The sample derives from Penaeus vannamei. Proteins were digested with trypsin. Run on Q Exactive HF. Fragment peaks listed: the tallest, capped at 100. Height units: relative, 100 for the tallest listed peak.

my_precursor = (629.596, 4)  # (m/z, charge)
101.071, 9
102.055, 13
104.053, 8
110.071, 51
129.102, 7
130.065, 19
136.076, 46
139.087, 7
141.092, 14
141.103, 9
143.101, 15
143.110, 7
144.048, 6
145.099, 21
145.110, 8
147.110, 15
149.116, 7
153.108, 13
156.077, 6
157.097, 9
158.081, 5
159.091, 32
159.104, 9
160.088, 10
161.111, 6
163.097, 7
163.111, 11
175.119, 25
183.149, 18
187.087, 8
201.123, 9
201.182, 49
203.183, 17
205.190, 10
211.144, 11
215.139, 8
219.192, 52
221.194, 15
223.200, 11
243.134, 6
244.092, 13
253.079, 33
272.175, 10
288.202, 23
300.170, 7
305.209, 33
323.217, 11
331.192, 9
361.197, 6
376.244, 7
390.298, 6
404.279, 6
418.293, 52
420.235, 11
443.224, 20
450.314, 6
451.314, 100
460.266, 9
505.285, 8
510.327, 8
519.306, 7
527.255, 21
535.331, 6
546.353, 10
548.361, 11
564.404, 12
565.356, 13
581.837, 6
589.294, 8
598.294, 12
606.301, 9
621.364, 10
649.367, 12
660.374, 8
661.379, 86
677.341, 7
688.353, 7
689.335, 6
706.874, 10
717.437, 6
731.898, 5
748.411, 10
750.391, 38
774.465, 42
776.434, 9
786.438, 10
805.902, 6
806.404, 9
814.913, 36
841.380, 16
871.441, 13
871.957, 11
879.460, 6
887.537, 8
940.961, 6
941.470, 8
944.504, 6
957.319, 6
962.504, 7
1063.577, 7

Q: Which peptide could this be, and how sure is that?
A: {"(itraq8)-IQDLLESDNDRYNALK(itraq8)": "firm, 99%"}

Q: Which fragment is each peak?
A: 451.31 -> y(1); 661.38 -> b(3); 418.29 -> b(1); 136.08 -> immonium Y; 774.47 -> b(4); 750.39 -> y(10)++; 814.91 -> y(11)++; 305.21 -> tag ion; 102.06 -> immonium E; 871.44 -> y(12)++; 564.40 -> y(2); 649.37 -> y(8)++; 706.87 -> y(9)++; 546.35 -> b(2); 101.07 -> immonium Q; 806.40 -> y(11)-NH3++; 941.47 -> b(13)++ isotope; 887.54 -> b(5); 940.96 -> b(13)++; 390.30 -> a(1); 805.90 -> y(11)-H2O++

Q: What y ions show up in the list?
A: y1, y2, y8, y9, y10, y11 and y12.

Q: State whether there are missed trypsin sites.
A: n = 1; after R11.

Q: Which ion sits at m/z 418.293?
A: You are looking at b(1) at m/z 418.293, which corresponds to the first residue (I), charge 1+.